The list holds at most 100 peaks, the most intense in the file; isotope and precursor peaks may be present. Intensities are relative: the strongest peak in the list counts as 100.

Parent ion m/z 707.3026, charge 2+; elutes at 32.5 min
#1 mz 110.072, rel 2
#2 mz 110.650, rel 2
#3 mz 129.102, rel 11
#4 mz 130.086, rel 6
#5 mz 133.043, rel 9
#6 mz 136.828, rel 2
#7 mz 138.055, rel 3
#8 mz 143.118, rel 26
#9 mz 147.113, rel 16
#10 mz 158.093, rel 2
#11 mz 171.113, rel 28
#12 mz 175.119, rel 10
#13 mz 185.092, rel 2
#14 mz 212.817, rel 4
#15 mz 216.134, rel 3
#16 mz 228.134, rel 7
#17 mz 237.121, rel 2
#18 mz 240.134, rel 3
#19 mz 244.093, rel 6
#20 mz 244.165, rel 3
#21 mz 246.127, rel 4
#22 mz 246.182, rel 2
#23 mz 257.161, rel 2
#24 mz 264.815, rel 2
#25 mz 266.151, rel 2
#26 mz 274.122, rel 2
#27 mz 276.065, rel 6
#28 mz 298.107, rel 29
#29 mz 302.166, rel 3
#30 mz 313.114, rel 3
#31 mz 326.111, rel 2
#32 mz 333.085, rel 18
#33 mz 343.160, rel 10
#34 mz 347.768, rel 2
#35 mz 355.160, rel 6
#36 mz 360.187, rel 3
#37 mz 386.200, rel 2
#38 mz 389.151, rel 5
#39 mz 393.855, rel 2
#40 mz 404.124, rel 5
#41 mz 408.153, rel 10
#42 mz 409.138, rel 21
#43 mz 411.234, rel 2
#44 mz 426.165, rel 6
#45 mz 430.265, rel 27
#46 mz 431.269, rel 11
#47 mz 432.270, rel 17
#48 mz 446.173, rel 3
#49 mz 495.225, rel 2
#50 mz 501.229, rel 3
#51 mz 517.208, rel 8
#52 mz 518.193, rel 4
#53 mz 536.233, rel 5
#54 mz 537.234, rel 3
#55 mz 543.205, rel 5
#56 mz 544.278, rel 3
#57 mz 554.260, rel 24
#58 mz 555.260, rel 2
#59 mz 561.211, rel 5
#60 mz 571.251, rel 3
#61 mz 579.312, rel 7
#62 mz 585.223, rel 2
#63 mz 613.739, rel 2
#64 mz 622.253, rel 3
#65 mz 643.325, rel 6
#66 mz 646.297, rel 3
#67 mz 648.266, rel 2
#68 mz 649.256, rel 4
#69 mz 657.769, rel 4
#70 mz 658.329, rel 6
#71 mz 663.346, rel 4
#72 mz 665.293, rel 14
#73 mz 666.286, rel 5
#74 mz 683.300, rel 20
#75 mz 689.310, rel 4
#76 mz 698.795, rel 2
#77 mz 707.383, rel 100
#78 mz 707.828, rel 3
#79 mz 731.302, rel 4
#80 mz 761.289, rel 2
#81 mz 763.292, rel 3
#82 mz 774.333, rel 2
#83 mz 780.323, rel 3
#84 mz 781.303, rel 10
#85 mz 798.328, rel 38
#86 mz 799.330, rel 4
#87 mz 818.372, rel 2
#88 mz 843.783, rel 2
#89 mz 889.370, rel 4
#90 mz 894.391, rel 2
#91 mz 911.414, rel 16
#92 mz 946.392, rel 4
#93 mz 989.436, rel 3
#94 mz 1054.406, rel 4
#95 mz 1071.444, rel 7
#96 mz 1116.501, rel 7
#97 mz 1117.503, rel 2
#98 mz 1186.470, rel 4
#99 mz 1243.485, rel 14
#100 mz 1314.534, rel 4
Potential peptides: {"VAGDC[Carbamidomethyl]LDEKQC[Trioxidation]K": "90%"}
Modifications: carbamidomethylation on C5 and trioxidation on C11; Chemical formula: C54H92N16O24S2; Precursor error: -0.4 ppm; Cleavages seen: 11 of 11; Stretches of unproven order: none
Peaks accounted for: [(129.102, "y1-H2O"), (130.086, "y1-NH3"), (133.043, "immonium C(cam)"), (143.118, "a2"), (147.113, "y1"), (171.113, "b2"), (228.134, "b3"), (244.093, "internal AGD"), (246.127, "internal C[Carbamidomethyl]L-CO"), (257.161, "internal KQ"), (274.122, "internal C[Carbamidomethyl]L"), (276.065, "internal DC[Carbamidomethyl]"), (298.107, "y2"), (333.085, "internal GDC[Carbamidomethyl]"), (343.160, "b4"), (386.200, "internal EKQ"), (389.151, "internal DC[Carbamidomethyl]L"), (404.124, "internal AGDC[Carbamidomethyl]"), (408.153, "y3-H2O"), (409.138, "y3-NH3"), (426.165, "y3"), (446.173, "internal GDC[Carbamidomethyl]L"), (501.229, "internal DEKQ"), (518.193, "internal C[Carbamidomethyl]LDE"), (554.260, "y4"), (555.260, "y4 isotope"), (585.223, "y9-NH3 2+"), (613.739, "y10-NH3 2+"), (622.253, "y10 2+"), (649.256, "y11-NH3 2+"), (657.769, "y11 2+"), (665.293, "y5-H2O"), (683.300, "y5"), (698.795, "p-NH3 2+"), (731.302, "b7"), (780.323, "y6-H2O"), (781.303, "y6-NH3"), (798.328, "y6"), (799.330, "y6 isotope"), (894.391, "y7-NH3"), (911.414, "y7"), (1071.444, "y8"), (1116.501, "b10"), (1117.503, "b10 isotope"), (1186.470, "y9"), (1243.485, "y10"), (1314.534, "y11")]

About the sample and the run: Species of origin: Mus musculus. Digested with trypsin.